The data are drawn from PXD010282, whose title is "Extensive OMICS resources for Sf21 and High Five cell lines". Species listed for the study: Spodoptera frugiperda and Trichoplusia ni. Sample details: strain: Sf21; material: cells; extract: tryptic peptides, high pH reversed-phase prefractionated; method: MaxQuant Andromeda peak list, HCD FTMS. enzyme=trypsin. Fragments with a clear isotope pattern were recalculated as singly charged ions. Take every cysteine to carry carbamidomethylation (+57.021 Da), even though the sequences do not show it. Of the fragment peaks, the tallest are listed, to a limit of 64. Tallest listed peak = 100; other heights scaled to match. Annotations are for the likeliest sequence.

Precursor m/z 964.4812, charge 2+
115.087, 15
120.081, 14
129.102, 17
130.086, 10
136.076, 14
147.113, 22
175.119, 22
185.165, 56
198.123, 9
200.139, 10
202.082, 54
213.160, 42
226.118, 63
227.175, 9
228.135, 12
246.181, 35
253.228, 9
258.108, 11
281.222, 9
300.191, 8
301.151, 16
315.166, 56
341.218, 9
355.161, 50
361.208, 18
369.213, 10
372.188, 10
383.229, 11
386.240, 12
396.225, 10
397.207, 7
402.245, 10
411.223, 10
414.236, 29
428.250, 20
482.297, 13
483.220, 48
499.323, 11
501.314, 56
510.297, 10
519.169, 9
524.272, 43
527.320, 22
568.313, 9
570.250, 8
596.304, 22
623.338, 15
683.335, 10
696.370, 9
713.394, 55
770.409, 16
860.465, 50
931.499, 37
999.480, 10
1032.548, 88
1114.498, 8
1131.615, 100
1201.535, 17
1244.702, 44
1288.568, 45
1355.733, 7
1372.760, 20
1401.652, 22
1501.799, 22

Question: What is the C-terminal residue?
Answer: Lysine, i.e. K.

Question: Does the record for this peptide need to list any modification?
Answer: No, none.

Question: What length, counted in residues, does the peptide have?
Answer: Residues: 17.

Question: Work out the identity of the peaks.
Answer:
120.081: imm(F)
129.102: y1-H2O
130.086: y1-NH3
136.076: imm(Y)
147.113: y1
185.165: a2
213.160: b2
246.181: y2
300.191: b3
301.151: internal-VSN
315.166: internal-SNL
341.218: internal-NLL
361.208: y3
386.240: a4
396.225: b4-H2O
397.207: b4-NH3
414.236: b4
428.250: internal-SNLL
499.323: a5
510.297: b5-NH3
524.272: y4
527.320: b5
623.338: y5
770.409: y6
999.480: y8
1114.498: y9
1201.535: y10
1288.568: y11
1401.652: y12

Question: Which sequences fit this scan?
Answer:
- IVSNLLSSDNDFVYDVK	near certain

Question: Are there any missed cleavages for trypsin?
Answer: Missed cleavages: none.

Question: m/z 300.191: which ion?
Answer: The peak at m/z 300.191 belongs to b3, i.e. the first 3 residues (IVS), charge 1+.

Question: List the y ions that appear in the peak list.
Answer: y1, y2, y3, y4, y5, y6, y8, y9, y10, y11 and y12.